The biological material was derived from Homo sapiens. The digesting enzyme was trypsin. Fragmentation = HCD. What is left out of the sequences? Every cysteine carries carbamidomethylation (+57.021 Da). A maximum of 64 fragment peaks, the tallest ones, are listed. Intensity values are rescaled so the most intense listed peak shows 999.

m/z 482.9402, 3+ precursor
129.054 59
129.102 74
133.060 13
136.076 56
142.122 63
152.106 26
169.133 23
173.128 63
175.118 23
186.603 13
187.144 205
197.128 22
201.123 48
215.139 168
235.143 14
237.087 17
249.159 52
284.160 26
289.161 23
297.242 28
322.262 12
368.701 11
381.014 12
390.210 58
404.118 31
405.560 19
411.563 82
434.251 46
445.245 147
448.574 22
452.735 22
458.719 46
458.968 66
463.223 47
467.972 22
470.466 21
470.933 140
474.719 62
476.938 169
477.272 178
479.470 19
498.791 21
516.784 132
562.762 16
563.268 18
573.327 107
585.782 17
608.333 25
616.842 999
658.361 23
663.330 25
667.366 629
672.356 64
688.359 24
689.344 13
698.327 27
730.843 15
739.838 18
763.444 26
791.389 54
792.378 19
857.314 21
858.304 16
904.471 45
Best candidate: LTSIKIQNDKMR (confident)
PTMs: none
Elemental formula: C61H111N19O19S
Share of listed intensity explained: 70%
Bonds covered: 9 of 11
Protein: Receptor-type tyrosine-protein phosphatase alpha (PTPRA, P18433)
Measured neutral mass: 1445.799 Da
Order not fixed by the main ion series: N8-D9, K10-M11
Matched peaks: y1 at 175.12 | y3 at 434.25 | y5 at 663.33 | y6 at 791.39 | y7 at 904.47 | y7^2+ at 452.74 | y8^2+ at 516.78 | y9^2+ at 573.33 | y10^2+ at 616.84 | y10^3+ at 411.56 | y11^2+ at 667.37 | y11^3+ at 445.25 | b2 at 215.14 | y10-NH3^2+ at 608.33 | y11-H2O^2+ at 658.36 | b2-H2O at 197.13 | b3-H2O at 284.16 | a2 at 187.14 | p-H2O^3+ at 476.94 | p-NH3^3+ at 477.27 | internal-SI-CO at 173.13 | internal-SI at 201.12